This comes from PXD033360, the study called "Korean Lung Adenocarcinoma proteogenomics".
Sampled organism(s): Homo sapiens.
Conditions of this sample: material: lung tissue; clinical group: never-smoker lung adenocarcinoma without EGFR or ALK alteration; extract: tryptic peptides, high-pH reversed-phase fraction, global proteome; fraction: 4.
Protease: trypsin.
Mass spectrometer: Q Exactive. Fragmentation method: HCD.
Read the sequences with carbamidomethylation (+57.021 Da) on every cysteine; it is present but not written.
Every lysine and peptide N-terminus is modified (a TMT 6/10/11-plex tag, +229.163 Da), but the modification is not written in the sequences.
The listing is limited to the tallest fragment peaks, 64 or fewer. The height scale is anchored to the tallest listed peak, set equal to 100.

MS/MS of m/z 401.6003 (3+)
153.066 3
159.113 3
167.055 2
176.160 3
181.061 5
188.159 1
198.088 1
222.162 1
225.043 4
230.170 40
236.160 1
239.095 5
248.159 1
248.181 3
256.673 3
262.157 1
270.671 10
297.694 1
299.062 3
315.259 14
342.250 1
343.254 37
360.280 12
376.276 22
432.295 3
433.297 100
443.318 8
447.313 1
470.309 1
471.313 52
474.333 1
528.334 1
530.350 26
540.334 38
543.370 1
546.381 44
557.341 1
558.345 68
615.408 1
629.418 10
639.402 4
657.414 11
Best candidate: LQSVLGK
Estimated probability: 98%
Not ruled out: -
PTMs: only the fixed ones
Elemental formula: C49[13C]8H101N11[15N]2O14
Theoretical neutral mass: 1201.7800 Da
Error: -0.8 ppm
Share of listed intensity explained: 86%
Bond coverage: 6 of 6
Protein match: Dynactin subunit 2 (DCTN2, Q13561)
Species: Homo sapiens
Fragment assignments:
433.297,y2
558.345,b3
471.313,b2
546.381,y3
230.170,whole tag
540.334,b3-H2O
343.254,b1
530.350,a3
376.276,y1
315.259,a1
657.414,b4
629.418,a4
443.318,a2
639.402,b4-H2O